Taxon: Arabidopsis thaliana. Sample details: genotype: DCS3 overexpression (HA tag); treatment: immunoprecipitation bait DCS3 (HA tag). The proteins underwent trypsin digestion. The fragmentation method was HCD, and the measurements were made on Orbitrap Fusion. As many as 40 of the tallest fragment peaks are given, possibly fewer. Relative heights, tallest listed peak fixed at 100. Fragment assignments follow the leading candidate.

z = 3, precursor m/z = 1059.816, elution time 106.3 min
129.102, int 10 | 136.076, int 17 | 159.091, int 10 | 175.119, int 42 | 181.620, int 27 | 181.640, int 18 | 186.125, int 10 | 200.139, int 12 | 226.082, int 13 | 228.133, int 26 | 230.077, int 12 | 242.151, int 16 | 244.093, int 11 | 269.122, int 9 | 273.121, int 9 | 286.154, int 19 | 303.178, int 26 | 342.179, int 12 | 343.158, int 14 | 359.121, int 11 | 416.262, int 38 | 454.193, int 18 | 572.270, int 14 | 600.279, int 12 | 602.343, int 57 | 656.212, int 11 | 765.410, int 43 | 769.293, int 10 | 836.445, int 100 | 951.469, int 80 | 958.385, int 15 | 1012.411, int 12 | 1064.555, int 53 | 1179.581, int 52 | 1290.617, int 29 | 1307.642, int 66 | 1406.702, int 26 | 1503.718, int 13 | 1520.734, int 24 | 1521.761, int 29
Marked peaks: y1 = 175.12, y2 = 303.18, y3 = 416.26, y4 = 602.34, y5 = 765.41, y6 = 836.45, y7 = 951.47, y8 = 1064.56, y9 = 1179.58, y10 = 1307.64, y11 = 1406.70, y12 = 1520.73, b3 = 242.15, b10 = 958.39, y2-NH3 = 286.15, y10-NH3 = 1290.62, y12-NH3 = 1503.72, b5-NH3 = 454.19, b8-NH3 = 769.29, internal IN-CO = 200.14, internal NE-H2O = 226.08, internal IN = 228.13, internal ND = 230.08, internal NE = 244.09, internal GTN = 273.12, internal NLN = 342.18, internal NDE = 359.12, imm Y = 136.08, imm W = 159.09
Peptide matches:
#1 AGINDEDAGDANEGTNLNVQDIDAYWLQR, confident
Modifications: none
Explained intensity: 84%
Backbone bonds with an ion: 14 of 28
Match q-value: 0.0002
Termini: one end was not made by the enzyme
Order taken from the database: A1-I3, N4-D10, A11-L17